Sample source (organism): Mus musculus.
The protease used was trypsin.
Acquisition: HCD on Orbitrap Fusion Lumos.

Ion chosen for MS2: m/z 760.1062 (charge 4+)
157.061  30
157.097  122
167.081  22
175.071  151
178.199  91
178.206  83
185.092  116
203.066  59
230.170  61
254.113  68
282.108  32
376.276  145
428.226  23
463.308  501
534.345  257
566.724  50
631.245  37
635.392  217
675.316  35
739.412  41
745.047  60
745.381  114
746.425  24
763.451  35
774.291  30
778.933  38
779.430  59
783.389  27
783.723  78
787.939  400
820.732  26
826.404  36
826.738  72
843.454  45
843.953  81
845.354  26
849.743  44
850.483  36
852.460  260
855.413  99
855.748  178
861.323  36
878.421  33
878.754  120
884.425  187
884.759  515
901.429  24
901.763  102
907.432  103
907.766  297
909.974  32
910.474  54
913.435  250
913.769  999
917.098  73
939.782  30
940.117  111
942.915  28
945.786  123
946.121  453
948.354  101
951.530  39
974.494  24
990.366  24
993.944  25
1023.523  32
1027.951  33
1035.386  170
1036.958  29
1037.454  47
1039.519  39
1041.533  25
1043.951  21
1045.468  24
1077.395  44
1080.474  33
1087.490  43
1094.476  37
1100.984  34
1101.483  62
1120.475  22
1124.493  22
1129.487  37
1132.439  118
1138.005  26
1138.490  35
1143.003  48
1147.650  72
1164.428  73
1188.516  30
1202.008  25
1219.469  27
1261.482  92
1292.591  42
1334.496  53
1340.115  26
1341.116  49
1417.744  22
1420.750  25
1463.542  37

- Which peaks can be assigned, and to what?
  376.28 -> y1; 463.31 -> y2; 534.35 -> y3; 635.39 -> y4; 763.45 -> y5; 850.48 -> y6; 951.53 -> y7; 1147.65 -> y9; 739.41 -> y12(2+); 787.94 -> y13(2+); 852.46 -> y14(2+); 909.97 -> y15(2+); 974.49 -> y16(2+); 745.05 -> y18(3+); 783.39 -> y19(3+); 826.40 -> y20(3+); 855.41 -> y21(3+); 884.43 -> y22(3+); 913.44 -> y23(3+); 945.79 -> y24(3+); 203.07 -> b2; 1219.47 -> b11; 1334.50 -> b12; 1463.54 -> b13; 1043.95 -> b19(2+); 1094.48 -> b20(2+); 1202.01 -> b22(2+); 746.43 -> y5-NH3; 778.93 -> y13-H2O(2+); 779.43 -> y13-NH3(2+); 843.45 -> y14-H2O(2+); 843.95 -> y14-NH3(2+); 282.11 -> b3-H2O; 175.07 -> a2; 428.23 -> int. PSSR; 230.17 -> cleaved tag; 745.38 -> y18(3+) iso1; 826.74 -> y20(3+) iso1; 855.75 -> y21(3+) iso1; 884.76 -> y22(3+) iso1; 910.47 -> y15(2+) iso1

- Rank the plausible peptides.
  DSPSSSEDREEDEPSSRPVTSQTASK(+229.16) (prob. 99%)

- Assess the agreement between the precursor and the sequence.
  The expected m/z is 760.1062, making the error -0.1 ppm.